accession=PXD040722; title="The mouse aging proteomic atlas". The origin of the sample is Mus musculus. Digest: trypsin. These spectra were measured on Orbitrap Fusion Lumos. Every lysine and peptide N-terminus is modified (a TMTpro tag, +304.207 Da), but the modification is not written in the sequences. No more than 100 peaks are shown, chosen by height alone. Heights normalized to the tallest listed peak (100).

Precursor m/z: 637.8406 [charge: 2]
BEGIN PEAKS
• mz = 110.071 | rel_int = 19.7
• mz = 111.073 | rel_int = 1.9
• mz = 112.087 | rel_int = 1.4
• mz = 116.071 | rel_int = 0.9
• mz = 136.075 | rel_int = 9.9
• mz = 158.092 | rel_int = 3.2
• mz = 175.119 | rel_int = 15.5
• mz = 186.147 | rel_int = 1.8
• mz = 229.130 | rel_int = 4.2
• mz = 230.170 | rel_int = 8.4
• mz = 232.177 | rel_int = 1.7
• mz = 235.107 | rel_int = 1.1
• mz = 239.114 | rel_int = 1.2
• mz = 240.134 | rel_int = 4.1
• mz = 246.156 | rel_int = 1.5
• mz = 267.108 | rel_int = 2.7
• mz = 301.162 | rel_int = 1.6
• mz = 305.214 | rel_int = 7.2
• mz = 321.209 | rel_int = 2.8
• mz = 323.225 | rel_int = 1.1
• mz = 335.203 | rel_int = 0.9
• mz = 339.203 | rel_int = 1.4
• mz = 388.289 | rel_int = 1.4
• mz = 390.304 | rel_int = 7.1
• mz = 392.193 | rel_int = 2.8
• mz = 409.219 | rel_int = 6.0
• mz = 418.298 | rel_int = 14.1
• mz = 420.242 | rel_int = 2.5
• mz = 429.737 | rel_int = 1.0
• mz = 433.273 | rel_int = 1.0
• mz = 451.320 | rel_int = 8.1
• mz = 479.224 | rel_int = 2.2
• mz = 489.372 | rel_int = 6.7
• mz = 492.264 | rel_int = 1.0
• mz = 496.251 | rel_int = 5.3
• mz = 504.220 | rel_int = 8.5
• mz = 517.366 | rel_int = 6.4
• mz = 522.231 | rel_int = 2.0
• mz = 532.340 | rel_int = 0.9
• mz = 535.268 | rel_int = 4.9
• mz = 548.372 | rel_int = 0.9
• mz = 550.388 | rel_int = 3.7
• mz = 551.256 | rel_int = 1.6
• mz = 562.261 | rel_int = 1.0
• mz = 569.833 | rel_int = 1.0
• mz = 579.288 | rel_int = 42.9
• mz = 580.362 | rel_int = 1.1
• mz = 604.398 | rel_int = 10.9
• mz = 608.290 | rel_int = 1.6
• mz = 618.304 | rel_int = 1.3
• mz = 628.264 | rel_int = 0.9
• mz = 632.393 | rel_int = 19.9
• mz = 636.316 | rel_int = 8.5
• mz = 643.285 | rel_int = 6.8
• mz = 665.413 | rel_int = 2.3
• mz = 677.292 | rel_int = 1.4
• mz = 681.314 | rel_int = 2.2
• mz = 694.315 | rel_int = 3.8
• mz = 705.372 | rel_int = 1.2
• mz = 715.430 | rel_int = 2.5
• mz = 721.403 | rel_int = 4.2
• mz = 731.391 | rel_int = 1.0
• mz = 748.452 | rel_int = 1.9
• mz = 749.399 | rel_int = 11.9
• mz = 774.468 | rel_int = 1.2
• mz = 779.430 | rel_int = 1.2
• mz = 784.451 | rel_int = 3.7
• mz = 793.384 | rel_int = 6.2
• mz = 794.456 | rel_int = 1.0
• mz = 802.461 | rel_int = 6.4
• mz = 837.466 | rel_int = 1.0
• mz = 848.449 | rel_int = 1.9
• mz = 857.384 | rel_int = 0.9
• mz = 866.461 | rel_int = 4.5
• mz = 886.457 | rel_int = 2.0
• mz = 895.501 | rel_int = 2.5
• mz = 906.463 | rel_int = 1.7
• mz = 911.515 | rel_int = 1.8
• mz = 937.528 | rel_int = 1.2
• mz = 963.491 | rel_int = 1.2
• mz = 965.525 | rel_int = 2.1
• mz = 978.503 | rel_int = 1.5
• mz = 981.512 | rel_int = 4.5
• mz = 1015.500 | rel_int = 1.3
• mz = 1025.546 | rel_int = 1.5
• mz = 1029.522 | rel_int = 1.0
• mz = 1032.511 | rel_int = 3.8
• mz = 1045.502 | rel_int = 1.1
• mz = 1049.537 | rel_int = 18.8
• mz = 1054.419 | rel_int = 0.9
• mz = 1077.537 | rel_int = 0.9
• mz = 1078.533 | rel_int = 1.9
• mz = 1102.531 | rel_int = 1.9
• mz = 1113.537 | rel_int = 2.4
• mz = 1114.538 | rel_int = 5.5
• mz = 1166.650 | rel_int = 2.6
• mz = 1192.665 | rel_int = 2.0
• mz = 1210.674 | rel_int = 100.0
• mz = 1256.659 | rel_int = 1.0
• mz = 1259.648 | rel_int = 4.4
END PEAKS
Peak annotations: y1 +R (175.12); y2 +A (246.16); y3 +Y (409.22); y4 +S (496.25); y5 +M[Oxidation] (643.29); y7 +VD (857.38); b1 +I (418.30); b2 +V (517.37); b3 +D (632.39); b4 +M[Oxidation] (779.43); b5 +S (866.46); b6 +Y (1029.52); y1-17 (158.09); y2-17 (229.13); y3-17 (392.19); y4-17 (479.22); y5-64 (579.29); y6-64 (694.32); y7-64 (793.38); b4-64 (715.43); b5-64 (802.46); b5-18 (848.45); b6-64 (965.53); a1 (390.30); a2 (489.37); a3 (604.40); imm R-17 (112.09); imm Y (136.08); cleaved tag (305.21)
Match: IVDM[Oxidation]SYAR
ID confidence: 99%
Molecular formula: C49[13C]7H92N12[15N]2O17S
Share of listed intensity explained: 40%
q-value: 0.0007
Organism: Mus musculus
Order taken from the database: none